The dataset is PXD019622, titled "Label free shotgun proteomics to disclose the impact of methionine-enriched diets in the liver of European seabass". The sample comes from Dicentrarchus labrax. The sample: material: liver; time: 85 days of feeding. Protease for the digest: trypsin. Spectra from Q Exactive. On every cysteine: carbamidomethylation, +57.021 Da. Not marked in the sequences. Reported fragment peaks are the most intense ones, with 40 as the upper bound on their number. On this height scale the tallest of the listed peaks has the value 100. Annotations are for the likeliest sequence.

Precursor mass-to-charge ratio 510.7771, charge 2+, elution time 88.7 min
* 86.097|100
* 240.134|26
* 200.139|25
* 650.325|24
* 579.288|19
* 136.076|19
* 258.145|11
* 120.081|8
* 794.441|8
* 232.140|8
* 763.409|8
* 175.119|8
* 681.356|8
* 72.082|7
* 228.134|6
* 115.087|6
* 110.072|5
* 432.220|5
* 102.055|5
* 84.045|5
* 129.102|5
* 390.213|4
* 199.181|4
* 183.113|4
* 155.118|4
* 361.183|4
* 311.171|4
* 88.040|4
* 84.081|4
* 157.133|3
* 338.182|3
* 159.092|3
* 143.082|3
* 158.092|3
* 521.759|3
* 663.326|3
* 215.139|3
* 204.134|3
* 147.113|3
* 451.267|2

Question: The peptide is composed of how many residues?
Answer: 10 amino acid residues.

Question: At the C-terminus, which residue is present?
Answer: The residue is arginine (R).

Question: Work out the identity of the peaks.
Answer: imm E-18 at 84.045; imm L/I at 86.097; imm E at 102.055; imm F at 120.081; y1-17 at 158.092; y1 at 175.119; y2 at 232.140; b3-18 at 240.134; b3 at 258.145; y3 at 361.183; y4 at 432.220; y5 at 579.288; y6 at 650.325; y7 at 763.409

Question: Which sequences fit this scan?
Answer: GSLLAFAEGR (prob. 99%)

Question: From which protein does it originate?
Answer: Sialidase-1 (A0A8C4E6P1), residues 59 to 68.

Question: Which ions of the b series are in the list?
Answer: b3.

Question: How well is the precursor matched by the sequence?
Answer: The theoretical m/z is 510.7773, which gives an error of -0.3 ppm.

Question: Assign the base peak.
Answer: The peak at m/z 86.097 comes from imm L/I, that is, the immonium ion of leucine or isoleucine.